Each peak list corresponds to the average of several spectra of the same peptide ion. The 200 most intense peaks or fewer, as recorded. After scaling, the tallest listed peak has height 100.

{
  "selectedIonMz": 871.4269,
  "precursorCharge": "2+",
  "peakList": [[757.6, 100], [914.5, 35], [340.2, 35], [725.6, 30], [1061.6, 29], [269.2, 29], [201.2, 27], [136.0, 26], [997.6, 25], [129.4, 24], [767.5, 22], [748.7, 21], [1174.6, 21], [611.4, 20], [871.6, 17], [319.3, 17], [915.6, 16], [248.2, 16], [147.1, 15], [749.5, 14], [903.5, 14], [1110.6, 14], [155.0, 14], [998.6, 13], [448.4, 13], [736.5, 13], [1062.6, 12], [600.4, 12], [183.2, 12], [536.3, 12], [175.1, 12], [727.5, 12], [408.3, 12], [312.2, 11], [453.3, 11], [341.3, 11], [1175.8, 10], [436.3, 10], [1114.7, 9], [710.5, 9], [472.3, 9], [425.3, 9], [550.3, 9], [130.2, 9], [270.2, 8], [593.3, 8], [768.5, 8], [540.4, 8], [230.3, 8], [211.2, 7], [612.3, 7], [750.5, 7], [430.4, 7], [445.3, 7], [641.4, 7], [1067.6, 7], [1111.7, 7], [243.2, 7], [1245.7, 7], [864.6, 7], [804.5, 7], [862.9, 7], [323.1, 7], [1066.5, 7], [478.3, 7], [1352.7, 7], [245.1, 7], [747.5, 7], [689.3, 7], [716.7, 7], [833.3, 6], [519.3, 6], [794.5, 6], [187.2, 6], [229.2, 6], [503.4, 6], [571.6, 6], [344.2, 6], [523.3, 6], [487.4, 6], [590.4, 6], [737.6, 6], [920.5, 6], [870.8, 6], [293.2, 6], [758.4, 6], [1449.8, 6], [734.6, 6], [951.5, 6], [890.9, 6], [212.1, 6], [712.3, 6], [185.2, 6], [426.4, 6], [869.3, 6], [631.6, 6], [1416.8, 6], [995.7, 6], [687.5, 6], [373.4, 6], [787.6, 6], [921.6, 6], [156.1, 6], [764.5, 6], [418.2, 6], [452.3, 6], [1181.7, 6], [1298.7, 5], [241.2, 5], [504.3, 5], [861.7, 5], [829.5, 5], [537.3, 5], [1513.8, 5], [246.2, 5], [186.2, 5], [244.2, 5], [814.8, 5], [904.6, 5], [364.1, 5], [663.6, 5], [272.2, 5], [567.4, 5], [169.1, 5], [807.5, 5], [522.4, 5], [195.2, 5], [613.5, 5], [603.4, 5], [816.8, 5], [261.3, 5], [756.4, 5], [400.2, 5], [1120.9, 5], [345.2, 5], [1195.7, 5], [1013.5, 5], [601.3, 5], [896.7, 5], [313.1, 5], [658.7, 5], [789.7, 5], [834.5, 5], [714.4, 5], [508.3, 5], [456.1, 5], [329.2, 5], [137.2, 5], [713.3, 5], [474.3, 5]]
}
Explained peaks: 147.1 is y1 +K, 248.2 is y2 +T, 319.3 is y3 +A, 448.4 is y4 +E, 611.4 is y5 +Y, 710.5 is y6 +V, 767.5 is y7 +G, 914.5 is y8 +F, 1061.6 is y9 +M(ox), 1174.6 is y10 +L, 1245.7 is y11 +A, 1416.8 is y13 +GN, 1513.8 is y14 +P, 757.6 is y14 2+, 229.2 is b2 +EV, 593.3 is y5-H2O, 211.2 is b2-H2O, 550.3 is b6-H2O, 1114.7 is b11-NH3, 201.2 is a2, 540.4 is a6, 136.0 is imm(Y), 612.3 is y5 isotope, 768.5 is y7 isotope, 915.6 is y8 isotope, 1062.6 is y9 isotope, 1175.8 is y10 isotope
Rank 1: EVPGNALM(ox)FGVYEATK (confidence 0.99)
Chemical formula: C78H120N18O25S
Theoretical neutral mass: 1740.8393 Da
Share of listed intensity explained: 33%

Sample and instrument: Biological source: Zea mays. Note that fragmentation was by HCD. Fragment m/z values are accurate only to about 0.5.